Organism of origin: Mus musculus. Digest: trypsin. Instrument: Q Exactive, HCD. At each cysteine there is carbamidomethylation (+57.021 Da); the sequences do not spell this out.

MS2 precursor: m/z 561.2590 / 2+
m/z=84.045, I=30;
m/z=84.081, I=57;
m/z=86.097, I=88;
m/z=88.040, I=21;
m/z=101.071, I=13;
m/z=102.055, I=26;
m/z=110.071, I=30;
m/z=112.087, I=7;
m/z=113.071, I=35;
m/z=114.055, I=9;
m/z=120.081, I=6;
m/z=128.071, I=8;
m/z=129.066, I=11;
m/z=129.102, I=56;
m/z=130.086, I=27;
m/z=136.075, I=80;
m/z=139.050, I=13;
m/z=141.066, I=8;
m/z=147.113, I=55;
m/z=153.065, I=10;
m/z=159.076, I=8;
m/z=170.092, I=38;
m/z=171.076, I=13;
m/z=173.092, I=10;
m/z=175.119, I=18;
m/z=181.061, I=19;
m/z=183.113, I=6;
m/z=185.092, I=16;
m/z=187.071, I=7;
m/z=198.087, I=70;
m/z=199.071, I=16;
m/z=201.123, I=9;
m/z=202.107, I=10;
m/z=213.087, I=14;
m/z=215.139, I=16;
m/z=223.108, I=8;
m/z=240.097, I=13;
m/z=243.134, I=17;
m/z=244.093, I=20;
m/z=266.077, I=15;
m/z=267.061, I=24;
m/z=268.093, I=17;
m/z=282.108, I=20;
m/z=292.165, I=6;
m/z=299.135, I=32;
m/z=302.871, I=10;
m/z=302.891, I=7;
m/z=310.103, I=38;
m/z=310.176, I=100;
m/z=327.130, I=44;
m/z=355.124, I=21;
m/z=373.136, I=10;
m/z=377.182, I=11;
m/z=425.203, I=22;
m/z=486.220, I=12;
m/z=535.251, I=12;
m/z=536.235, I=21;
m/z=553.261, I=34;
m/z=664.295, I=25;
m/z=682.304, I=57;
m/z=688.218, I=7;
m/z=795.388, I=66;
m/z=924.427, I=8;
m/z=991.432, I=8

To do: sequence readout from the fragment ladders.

The neutral mass of the precursor (m/z 561.2590, 2+) is 1120.503 Da.

In the y series, reading runs from the C-terminus and begins at water plus a proton (19.018):
y1 147.113: +128.095 = K
y2 310.176: +163.063 = Y
y3 425.203: +115.027 = D
y4 553.261: +128.058 = Q
y5 682.304: +129.043 = E
y6 795.388: +113.084 = L/I
y7 924.427: +129.039 = E
What remains between the final y ion and the whole peptide (MH+)? 197.08 = an unread stretch

b series (read from the N-terminus; start 1.007, a proton):
b1 141.066: +140.059 = N with the terminal +26.02
b2 198.087: +57.021 = G
b3 327.130: +129.043 = E

The matching sequence is [Delta:H(2)C(2)]-NGELEQDYK, which has a calculated mass of 1120.504 Da. Note that the steps do not separate L from I.

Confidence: fairly high
Interpreted peaks: immonium E-H2O (84.045), immonium K-NH3 (84.081), immonium L/I (86.097), immonium D (88.040), immonium Q (101.071), immonium E (102.055), a(1) (113.071), y(1)-H2O (129.102), y(1)-NH3 (130.086), immonium Y (136.075), b(1) (141.066), y(1) (147.113), internal-GE-CO (159.076), a(2) (170.092), b(2)-NH3 (181.061), internal-GE (187.071), b(2) (198.087), internal-EL-CO (215.139), internal-EL (243.134), internal-QD (244.093), y(2)-H2O (292.165), a(3) (299.135), b(3)-NH3 (310.103), y(2) (310.176), b(3) (327.130), internal-EQD-H2O (355.124), internal-EQD (373.136), y(3) (425.203), internal-LEQD (486.220), y(4)-H2O (535.251), y(4)-NH3 (536.235), y(4) (553.261), y(5)-H2O (664.295), y(5) (682.304), y(6) (795.388), y(7) (924.427)